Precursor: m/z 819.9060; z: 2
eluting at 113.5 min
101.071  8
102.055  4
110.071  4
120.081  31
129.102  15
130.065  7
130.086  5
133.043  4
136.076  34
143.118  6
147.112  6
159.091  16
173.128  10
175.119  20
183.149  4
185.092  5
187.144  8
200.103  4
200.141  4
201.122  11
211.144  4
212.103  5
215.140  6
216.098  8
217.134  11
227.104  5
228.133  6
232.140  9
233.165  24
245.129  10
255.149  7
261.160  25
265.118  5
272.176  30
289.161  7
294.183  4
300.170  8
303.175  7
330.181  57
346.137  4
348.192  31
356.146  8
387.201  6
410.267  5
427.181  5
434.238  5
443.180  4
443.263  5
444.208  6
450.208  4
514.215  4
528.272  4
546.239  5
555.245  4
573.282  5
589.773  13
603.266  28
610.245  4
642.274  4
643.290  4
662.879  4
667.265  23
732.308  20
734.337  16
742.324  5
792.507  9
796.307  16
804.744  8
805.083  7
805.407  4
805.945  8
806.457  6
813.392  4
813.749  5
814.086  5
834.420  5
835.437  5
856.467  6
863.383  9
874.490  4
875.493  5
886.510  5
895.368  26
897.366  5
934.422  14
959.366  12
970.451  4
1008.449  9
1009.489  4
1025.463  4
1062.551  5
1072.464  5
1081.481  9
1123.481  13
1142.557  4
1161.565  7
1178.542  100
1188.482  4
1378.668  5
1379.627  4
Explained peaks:
102.055 immonium E
120.081 immonium F
175.119 y1
233.165 a2
261.160 b2
289.161 y2
330.181 b3-H2O
348.192 b3
443.263 b4-H2O
589.773 y11(2+)
734.337 y7
863.383 y8
934.422 y9
1081.481 y10
1178.542 y11
1378.668 y13
Matches:
1. FLSIPFAESTAGENR 0.99
Modified residues: none | Monoisotopic mass: 1637.8049 Da | Backbone bonds with an ion: 9 of 14 | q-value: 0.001 | Stretches of unproven order: F1-L2, S9-E13

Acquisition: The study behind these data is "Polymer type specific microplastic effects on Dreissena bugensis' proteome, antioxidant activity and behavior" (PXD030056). The analysed material came from Dreissena rostriformis bugensis. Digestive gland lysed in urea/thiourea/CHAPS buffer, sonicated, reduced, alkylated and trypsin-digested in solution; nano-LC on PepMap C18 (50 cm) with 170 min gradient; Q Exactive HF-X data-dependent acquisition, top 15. The sample: material: digestive gland. Proteolysis: trypsin. Spectra were acquired on Q Exactive HF-X.